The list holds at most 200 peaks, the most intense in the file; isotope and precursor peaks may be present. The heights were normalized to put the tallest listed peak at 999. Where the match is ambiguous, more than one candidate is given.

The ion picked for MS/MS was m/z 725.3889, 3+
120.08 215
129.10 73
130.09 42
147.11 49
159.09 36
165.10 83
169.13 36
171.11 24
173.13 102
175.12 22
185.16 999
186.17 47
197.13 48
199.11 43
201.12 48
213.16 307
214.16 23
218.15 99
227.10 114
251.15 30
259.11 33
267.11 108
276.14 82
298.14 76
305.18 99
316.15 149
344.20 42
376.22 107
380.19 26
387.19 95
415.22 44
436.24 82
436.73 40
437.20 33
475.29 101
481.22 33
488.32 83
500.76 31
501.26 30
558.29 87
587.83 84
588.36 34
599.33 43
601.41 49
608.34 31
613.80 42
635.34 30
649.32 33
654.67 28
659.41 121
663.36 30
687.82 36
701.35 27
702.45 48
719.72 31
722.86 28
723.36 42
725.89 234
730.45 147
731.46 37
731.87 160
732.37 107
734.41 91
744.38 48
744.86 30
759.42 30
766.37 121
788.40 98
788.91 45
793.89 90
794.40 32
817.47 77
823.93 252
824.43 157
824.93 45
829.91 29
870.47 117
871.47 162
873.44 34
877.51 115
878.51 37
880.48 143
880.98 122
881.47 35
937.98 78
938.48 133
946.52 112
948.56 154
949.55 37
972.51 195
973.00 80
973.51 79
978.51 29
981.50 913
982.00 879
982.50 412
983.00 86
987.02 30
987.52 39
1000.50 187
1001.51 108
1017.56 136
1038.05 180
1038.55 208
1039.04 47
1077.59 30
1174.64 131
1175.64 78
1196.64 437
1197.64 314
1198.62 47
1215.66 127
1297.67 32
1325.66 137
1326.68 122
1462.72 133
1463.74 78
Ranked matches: {"VLSDIAIHEPEAFAALVASAK and a sodium ion in place of a proton (+21.982 Da), position not fixed by the fragments": "fairly confident"}
Species: Brucella abortus
Observed mass: 2173.145 Da
Interpreted peaks:
120.08 → imm(F)
129.10 → y1-H2O
130.09 → y1-NH3
147.11 → y1
171.11 → internal-VA
185.16 → a2
186.17 → a2 13C
199.11 → internal-PE-CO
201.12 → y2-NH3
213.16 → b2
214.16 → b2 13C
218.15 → y2
227.10 → internal-PE
251.15 → internal-IH
298.14 → internal-PEA
305.18 → y3
316.15 → internal-LSD
376.22 → y4
387.19 → internal-SDIA
415.22 → b4
475.29 → y5
500.76 → b9++
501.26 → b9++ 13C
587.83 → y12++
588.36 → y6
613.80 → b11++
649.32 → b12++
654.67 → y19+++
659.41 → y7
719.72 → parent-NH3+++
722.86 → b13++
723.36 → y14-NH3++
730.45 → y8
731.46 → y8 13C
731.87 → y14++
732.37 → y14++ 13C
793.89 → b15++
794.40 → b15++ 13C
823.93 → y16++
824.43 → y16++ 13C
824.93 → y16++ 13C2
871.47 → y17-H2O++
877.51 → y9
878.51 → y9 13C
880.48 → y17++
880.98 → y17++ 13C
937.98 → y18++
938.48 → y18++ 13C
948.56 → y10
972.51 → y19-H2O++
981.50 → y19++
982.00 → y19++ 13C
982.50 → y19++ 13C2
983.00 → y19++ 13C3
1000.50 → b9
1001.51 → b9 13C
1038.05 → y20++
1038.55 → y20++ 13C
1039.04 → y20++ 13C2
1077.59 → y11
1174.64 → y12
1175.64 → y12 13C
1325.66 → y13
1326.68 → y13 13C
1462.72 → y14

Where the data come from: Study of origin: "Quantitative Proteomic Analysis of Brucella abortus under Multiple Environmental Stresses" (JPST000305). The material is from Brucella abortus. Sample details: strain: 104-M; material: cells. The proteins underwent trypsin digestion. Source instrument: Q Exactive.